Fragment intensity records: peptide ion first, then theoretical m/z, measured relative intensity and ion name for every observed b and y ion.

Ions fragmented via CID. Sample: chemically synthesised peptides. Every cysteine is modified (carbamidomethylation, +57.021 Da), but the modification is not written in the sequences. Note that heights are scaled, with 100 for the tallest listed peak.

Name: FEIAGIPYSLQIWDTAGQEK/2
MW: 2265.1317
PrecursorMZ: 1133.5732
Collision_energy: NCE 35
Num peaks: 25
390.202 2 b_3
461.235 2 y_4
518.261 5 b_5
631.345 17 b_6
633.320 2 y_6
748.347 3 y_7
818.404 11 y_14^2
874.946 3 y_15^2
891.461 2 b_8
903.459 3 y_16^2
934.427 6 y_8
938.976 4 y_17^2
978.493 2 b_9
1047.510 4 y_9
1091.577 4 b_10
1175.569 5 y_10
1219.636 2 b_11
1288.653 3 y_11
1332.720 3 b_12
1375.685 3 y_12
1518.799 2 b_13
1538.749 1 y_13
1633.826 2 b_14
1635.801 100 y_14
1805.911 4 y_16

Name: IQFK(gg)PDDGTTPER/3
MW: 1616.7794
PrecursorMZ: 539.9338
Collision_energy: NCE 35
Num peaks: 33
175.119 2 y_1
201.111 8 y_3^2
242.150 30 b_2
251.635 3 y_4^2
302.158 1 y_5^2
304.162 2 y_2
316.182 11 b_4^2
330.669 3 y_6^2
364.708 2 b_5^2
388.183 1 y_7^2
389.218 8 b_3
401.214 21 y_3
422.222 6 b_6^2
445.696 3 y_8^2
479.735 9 b_7^2
494.223 27 y_9^2
502.262 39 y_4
508.246 7 b_8^2
558.770 5 b_9^2
603.310 6 y_5
609.293 8 b_10^2
615.291 9 y_10^2
631.356 19 b_4
657.820 5 b_11^2
660.331 12 y_6
688.826 100 y_11^2
722.341 6 b_12^2
728.409 3 b_5
752.855 9 y_12^2
775.358 6 y_7
843.436 2 b_6
958.463 2 b_7
987.438 9 y_9

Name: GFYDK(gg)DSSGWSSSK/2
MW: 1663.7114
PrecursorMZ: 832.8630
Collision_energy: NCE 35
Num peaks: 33
321.177 12 y_3
368.160 6 b_3
408.209 52 y_4
413.190 2 y_8^2
464.196 1 b_7^2
483.187 10 b_4
507.712 1 b_8^2
536.223 2 b_9^2
591.773 32 y_10^2
594.288 16 y_5
629.262 2 b_10^2
649.286 29 y_11^2
651.310 43 y_6
672.778 6 b_11^2
716.294 4 b_12^2
725.325 34 b_5
730.818 100 y_12^2
738.342 35 y_7
759.810 21 b_13^2
804.352 22 y_13^2
825.374 48 y_8
840.352 7 b_6
927.384 12 b_7
940.401 85 y_9
1014.416 15 b_8
1071.438 9 b_9
1182.539 34 y_10
1257.517 35 b_10
1297.566 29 y_11
1344.549 12 b_11
1431.581 9 b_12
1460.629 4 y_12
1518.613 13 b_13

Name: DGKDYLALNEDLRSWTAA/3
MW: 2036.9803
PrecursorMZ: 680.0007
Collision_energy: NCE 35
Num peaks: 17
262.140 5 y_3
535.251 5 y_5
560.269 8 b_10^2
581.778 12 y_10^2
617.783 5 b_11^2
638.320 18 y_11^2
691.352 5 y_6
692.325 5 b_6
752.376 30 b_13^2
763.362 5 b_7
795.892 15 b_14^2
804.436 2 y_7
876.446 5 b_8
888.931 70 b_15^2
919.463 5 y_8
939.455 100 b_16^2
974.974 20 b_17^2

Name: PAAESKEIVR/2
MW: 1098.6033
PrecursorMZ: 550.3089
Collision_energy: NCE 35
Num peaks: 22
169.097 11 b_2
175.119 17 y_1
240.134 22 b_3
292.656 6 b_6^2
366.224 17 y_6^2
369.177 22 b_4
387.271 17 y_3
413.719 22 b_8^2
430.745 6 y_7^2
456.209 17 b_5
463.253 17 b_9^2
466.264 100 y_8^2
501.783 72 y_9^2
516.314 50 y_4
584.304 17 b_6
644.409 33 y_5
713.346 17 b_7
731.441 83 y_6
860.484 28 y_7
925.499 17 b_9
931.521 44 y_8
1002.558 11 y_9

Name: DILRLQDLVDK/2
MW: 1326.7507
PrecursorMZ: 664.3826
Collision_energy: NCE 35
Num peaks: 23
229.118 4 b_2
262.140 21 y_2
361.208 6 y_3
370.227 2 b_6^2
427.740 3 b_7^2
474.292 67 y_4
484.282 1 b_8^2
493.785 2 y_8^2
498.303 5 b_4
550.327 7 y_9^2
589.319 8 y_5
591.330 1 b_10^2
606.869 42 y_10^2
611.388 5 b_5
717.378 2 y_6
739.446 14 b_6
830.462 5 y_7
854.473 100 b_7
967.557 22 b_8
986.563 2 y_8
1066.625 61 b_9
1099.647 4 y_9
1181.652 36 b_10